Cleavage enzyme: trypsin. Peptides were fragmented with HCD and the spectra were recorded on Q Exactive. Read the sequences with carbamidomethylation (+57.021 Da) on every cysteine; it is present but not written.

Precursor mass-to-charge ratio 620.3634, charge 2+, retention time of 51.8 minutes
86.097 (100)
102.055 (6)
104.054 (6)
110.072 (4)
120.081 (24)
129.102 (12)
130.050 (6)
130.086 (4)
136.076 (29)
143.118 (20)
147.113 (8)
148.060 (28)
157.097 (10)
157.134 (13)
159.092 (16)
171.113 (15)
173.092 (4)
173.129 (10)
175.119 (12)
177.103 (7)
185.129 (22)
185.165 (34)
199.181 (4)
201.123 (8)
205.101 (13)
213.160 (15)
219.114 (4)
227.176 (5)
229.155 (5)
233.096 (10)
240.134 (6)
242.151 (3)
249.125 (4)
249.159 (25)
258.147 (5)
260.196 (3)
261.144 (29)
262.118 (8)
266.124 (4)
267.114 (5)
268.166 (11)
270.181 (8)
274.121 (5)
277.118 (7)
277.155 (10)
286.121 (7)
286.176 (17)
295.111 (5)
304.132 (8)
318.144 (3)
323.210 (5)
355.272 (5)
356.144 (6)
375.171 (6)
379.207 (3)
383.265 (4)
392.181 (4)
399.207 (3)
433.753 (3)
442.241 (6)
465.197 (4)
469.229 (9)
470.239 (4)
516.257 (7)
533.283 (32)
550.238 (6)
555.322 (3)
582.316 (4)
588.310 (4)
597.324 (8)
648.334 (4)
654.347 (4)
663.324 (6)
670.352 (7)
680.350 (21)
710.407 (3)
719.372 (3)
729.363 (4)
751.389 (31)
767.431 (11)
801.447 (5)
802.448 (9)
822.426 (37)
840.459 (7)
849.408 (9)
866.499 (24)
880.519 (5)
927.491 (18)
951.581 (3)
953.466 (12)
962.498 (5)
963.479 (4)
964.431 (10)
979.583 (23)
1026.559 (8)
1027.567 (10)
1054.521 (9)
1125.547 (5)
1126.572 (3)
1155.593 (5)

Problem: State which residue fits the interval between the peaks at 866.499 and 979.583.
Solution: The peaks are 113.084 apart, matching leucine or isoleucine (L/I) with residue mass 113.084.

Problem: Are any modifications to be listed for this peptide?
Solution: Nope.

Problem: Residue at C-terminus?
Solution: Glutamate, symbol E.

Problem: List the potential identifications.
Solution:
- IVGLKPEEILE	99%

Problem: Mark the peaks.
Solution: 86.097 Imm-L/I; 102.055 Imm-E; 130.050 y1-H2O; 148.060 y1; 185.165 a2; 213.160 b2; 261.144 y2; 270.181 b3; 355.272 a4; 356.144 int(PEE); 383.265 b4; 433.753 b8(2+); 469.229 int(PEEI); 582.316 int(PEEIL); 729.363 y6; 866.499 b8; 951.581 a9; 979.583 b9; 1027.567 y9
Probably co-isolated: LATMAAFPNFR (2+), giving 175.119 y1; 185.129 b2; 286.176 b3; 533.283 y4; 680.350 y5; 751.389 y6; 822.426 y7; 953.466 y8; 1125.547 y10